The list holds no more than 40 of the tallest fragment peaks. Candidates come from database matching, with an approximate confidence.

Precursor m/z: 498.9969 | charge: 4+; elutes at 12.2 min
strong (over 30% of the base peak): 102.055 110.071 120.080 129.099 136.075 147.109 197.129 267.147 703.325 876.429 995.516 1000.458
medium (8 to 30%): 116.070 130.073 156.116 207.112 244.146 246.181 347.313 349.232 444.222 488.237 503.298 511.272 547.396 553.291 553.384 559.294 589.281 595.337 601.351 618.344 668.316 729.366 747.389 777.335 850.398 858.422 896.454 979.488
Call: QLYGHSFANVEEDKEVK - highly likely, 90%
Modified residues: none
Calculated mass: 1991.9589 Da
Error: -0.2 ppm
Cleavages seen: 4 of 16
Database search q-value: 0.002
Observed mass: 1991.958 Da
Order not shown by the fragments: Q1-V10, D13-E15, V16-K17
Interpreted peaks: 102.055 -> immonium E, 110.071 -> immonium H, 120.080 -> immonium F, 136.075 -> immonium Y, 246.181 -> y2, 444.222 -> b4-H2O, 618.344 -> y5, 668.316 -> b6-H2O, 729.366 -> y6-H2O, 747.389 -> y6, 858.422 -> y7-H2O, 876.429 -> y7, 1000.458 -> b9-H2O

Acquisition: The protease used was trypsin.